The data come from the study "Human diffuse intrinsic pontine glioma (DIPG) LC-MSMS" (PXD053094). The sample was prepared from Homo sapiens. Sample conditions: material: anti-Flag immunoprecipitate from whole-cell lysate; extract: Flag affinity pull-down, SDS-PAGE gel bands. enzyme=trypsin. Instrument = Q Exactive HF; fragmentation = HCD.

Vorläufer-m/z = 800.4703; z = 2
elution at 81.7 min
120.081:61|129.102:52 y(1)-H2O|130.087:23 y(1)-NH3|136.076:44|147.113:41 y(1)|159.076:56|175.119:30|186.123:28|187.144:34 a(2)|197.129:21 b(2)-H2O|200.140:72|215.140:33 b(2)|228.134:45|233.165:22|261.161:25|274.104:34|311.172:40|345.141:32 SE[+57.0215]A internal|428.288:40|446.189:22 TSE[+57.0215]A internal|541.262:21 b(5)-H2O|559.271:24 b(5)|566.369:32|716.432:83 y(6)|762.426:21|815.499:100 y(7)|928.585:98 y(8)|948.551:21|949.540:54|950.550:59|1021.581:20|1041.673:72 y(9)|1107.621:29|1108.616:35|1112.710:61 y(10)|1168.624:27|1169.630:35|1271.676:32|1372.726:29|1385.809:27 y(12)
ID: ITSE[+57.0215]ALLVTQQLVK (confidence 75%); else other (confidence 25%)